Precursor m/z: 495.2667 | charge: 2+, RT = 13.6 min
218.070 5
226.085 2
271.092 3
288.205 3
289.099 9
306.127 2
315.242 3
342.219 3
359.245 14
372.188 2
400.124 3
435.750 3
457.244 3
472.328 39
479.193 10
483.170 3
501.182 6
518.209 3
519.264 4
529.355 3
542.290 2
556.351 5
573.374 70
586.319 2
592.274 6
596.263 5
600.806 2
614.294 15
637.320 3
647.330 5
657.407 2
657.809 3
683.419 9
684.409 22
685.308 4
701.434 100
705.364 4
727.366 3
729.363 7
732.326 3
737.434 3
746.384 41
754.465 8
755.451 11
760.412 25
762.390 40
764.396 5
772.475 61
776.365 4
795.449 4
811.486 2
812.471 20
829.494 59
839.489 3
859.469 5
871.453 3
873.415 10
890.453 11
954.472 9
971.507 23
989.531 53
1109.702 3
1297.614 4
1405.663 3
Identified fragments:
- y2 +LR, 288.205
- y3 +A, 359.245
- y4 +L, 472.328
- y5 +T, 573.374
- y6 +Q, 701.434
- y7 +A, 772.475
- y8 +G, 829.494
- b3 +C[Carbamidomethyl]GA, 289.099
- b5 +QT, 518.209
- y3-NH3, 342.219
- y5-NH3, 556.351
- y6-H2O, 683.419
- y6-NH3, 684.409
- y7-H2O, 754.465
- y7-NH3, 755.451
- y8-H2O, 811.486
- y8-NH3, 812.471
- b3-H2O, 271.092
- b5-NH3, 501.182
- b7-NH3, 685.308
- p, 989.531
Peptide matches:
1. C[Carbamidomethyl]GAQTLALR	99%
PTMs: carbamidomethylation on C1
Molecular formula: C40H72N14O13S
Monoisotopic mass: 988.5124 Da
Explained intensity: 63%
Measured neutral mass: 988.519 Da
Residues whose order the peaks leave open: L8-R9

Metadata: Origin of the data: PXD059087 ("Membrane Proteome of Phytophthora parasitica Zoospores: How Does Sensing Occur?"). The sample material stems from Phytophthora nicotianae. Experimental condition: material: zoospore flagella membrane fraction; time: zoospore stage; medium: V8 liquid medium, then 2% water agar for 7 days, zoospores released in water; extract: membrane-enriched (Mem-PER), SDS-PAGE gel band in-gel tryptic digest. Enzyme: trypsin. What were the spectra measured on? timsTOF Pro.